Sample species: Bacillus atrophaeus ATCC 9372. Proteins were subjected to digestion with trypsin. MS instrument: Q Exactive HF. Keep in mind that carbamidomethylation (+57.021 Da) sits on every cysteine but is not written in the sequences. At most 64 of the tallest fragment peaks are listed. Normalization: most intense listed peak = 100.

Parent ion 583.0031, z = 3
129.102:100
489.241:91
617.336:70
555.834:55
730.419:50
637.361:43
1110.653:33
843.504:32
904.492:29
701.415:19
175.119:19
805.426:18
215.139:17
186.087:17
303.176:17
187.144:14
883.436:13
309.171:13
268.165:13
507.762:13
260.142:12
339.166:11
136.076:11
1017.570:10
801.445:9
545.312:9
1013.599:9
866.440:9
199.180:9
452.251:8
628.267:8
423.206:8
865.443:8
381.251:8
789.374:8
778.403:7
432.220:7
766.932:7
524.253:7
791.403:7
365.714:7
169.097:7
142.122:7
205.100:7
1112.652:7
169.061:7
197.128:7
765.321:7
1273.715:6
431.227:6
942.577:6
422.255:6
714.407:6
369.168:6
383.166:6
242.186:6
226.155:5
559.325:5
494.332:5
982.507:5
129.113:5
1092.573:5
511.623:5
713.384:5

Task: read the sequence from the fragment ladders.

The precursor appears at m/z 583.0031 with charge 3+; its neutral mass is 1745.987 Da.

Start at 19.018 (water plus a proton) and follow the y series from the C-terminus:
y1 175.119: +156.101 = R
y(n) 303.176: +128.057 = a gap that could be Q, or A + G
y(n) 432.220: +129.044 = E
y(n) 489.241: +57.021 = G
y(n) 617.336: +128.095 = K
y(n) 730.419: +113.083 = L/I
y(n) 843.504: +113.085 = L/I
y(n) 942.577: +99.073 = V
y(n) 1013.599: +71.022 = A
y(n) 1110.653: +97.054 = P
y(n) 1273.715: +163.062 = Y
Last y ion to whole peptide (MH+): 473.28 = an unassigned stretch

b series, reading in from the N-terminus, initial value a proton (1.007):
b2 215.139: +214.132 = a gap that could be L/I + T
b(n) 805.426: +590.287 = an unassigned stretch
b(n) 904.492: +99.066 = V
b(n) 1017.570: +113.078 = L/I

b 215.139 plus y 1273.715 differs from the neutral mass plus two protons by 259.15 = a gap that could be K + M

Reading, N- to C-terminus: [214.132 Da][259.15 Da]YPAVLLKGE[128.057 Da]R (unresolved stretches are given as masses). L stands for leucine or isoleucine, which have the same mass.

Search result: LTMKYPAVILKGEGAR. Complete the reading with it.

The gap of 214.132 is LT, calculated 214.132.
The gap of 259.15 is MK, calculated 259.135.
The gap of 128.057 is GA, calculated 128.059.
Its calculated mass is 1745.986 Da, and the precursor gives 1745.987.

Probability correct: 0.99
Peak assignments:
y1: 175.119
y3: 303.176
y4: 432.220
y5: 489.241
y6: 617.336
y6++: 309.171
y7: 730.419
y7++: 365.714
y8: 843.504
y8++: 422.255
y9: 942.577
y10: 1013.599
y11: 1110.653
y11++: 555.834
y12: 1273.715
y12++: 637.361
y13++: 701.415
y14++: 766.932
y14+++: 511.623
b2: 215.139
b7: 805.426
b8: 904.492
b9: 1017.570
y7-NH3: 713.384
b2-H2O: 197.128
b10-H2O: 1112.652
b13-NH3++: 714.407
a2: 187.144
int PA: 169.097
int LK: 242.186
int MK: 260.142
int PAV: 268.165
int PAVI: 381.251
int MKY: 423.206
int YPAV: 431.227
int PAVIL: 494.332
int TMKY: 524.253
imm(R): 129.113
imm(Y): 136.076